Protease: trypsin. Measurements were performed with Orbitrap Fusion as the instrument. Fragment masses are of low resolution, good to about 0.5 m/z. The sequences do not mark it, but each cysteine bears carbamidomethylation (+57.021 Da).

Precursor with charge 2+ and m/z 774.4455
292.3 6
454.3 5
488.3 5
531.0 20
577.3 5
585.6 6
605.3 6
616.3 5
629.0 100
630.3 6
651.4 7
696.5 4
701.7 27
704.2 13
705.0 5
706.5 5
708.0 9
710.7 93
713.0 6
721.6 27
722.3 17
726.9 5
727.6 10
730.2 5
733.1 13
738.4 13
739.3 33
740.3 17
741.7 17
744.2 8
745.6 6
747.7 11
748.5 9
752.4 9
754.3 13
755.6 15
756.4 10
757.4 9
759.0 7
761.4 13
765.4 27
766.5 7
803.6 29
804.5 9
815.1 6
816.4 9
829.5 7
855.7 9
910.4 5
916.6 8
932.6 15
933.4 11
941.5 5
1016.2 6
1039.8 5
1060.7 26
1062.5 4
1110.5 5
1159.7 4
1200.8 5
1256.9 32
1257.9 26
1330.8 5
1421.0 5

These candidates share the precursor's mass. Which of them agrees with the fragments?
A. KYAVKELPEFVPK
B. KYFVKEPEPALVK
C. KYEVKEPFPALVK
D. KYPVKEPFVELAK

Select D (KYPVKEPFVELAK).

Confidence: confident
Annotated peaks: y_6 at 706.5, y_7 at 803.6, y_8 at 932.6, y_9 at 1060.7, y_9++ at 531.0, y_10 at 1159.7, y_11 at 1256.9, y_11++ at 629.0, y_12++ at 710.7, b_2 at 292.3, b_4 at 488.3, b_5 at 616.3, b_6 at 745.6, b_11 at 1330.8, b_6-H2O at 727.6, b_10-NH3 at 1200.8, b_12++ or y_12-H2O++ at 701.7, prec-H2O++ at 765.4, y_7 isotope at 804.5, y_8 isotope at 933.4, y_11 isotope at 1257.9